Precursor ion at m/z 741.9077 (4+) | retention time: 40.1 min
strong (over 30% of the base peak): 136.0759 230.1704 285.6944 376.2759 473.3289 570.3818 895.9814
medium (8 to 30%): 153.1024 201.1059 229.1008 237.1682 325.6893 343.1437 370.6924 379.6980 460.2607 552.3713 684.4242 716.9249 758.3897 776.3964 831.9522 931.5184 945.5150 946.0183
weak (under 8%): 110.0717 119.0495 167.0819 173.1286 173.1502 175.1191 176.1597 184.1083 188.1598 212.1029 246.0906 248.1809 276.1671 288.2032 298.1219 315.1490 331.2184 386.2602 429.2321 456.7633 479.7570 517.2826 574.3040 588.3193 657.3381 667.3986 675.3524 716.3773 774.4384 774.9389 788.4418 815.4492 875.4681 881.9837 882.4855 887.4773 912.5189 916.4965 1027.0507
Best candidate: [TMT6plex]-TEGGTTVTVK[TMT6plex]DDQVYPMNPPK[TMT6plex] 0.99
Calculated mass: 2963.5883 Da; Observed mass: 2963.602 Da
Peak annotations: imm(Y) = 136.0759, internal NP-CO = 184.1083, internal PM-CO = 201.1059, internal NP = 212.1029, internal PM = 229.1008, cleaved tag = 230.1704, y2++ = 237.1682, internal MN = 246.0906, y3++ = 285.6944, b1 = 331.2184, internal PMN = 343.1437, y1 = 376.2759, y6++ = 456.7633, b2 = 460.2607, y2 = 473.3289, b3 = 517.2826, y3-H2O = 552.3713, y3 = 570.3818, b4 = 574.3040, internal K[TMT6plex]DD = 588.3193, b5-H2O = 657.3381, y4-NH3 = 667.3986, b5 = 675.3524, y4 = 684.4242, internal K[TMT6plex]DDQ = 716.3773, b10++ = 716.9249, b6-H2O = 758.3897, b11++ = 774.4384, b11++ isotope = 774.9389, b6 = 776.3964, b12++ = 831.9522, b7 = 875.4681, b13++ = 895.9814, y6 = 912.5189, b14++ = 945.5150, b14++ isotope = 946.0183, b15++ = 1027.0507

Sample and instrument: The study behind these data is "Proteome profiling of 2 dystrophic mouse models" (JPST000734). Organism: Mus musculus. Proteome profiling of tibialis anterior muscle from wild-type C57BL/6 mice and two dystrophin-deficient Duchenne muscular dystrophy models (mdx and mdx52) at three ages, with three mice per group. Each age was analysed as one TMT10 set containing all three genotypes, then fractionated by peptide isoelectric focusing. Sample details: strain: C57BL/6 background; material: tibialis anterior muscle; health: mixed: healthy and Duchenne muscular dystrophy models; time: 80 weeks of age; multiplexed genotypes: wild type, mdx, mdx52 (3 mice each); fraction: IEF fraction 48. The peptides result from digestion with trypsin. Tandem mass spectra were obtained on Q Exactive by means of HCD fragmentation.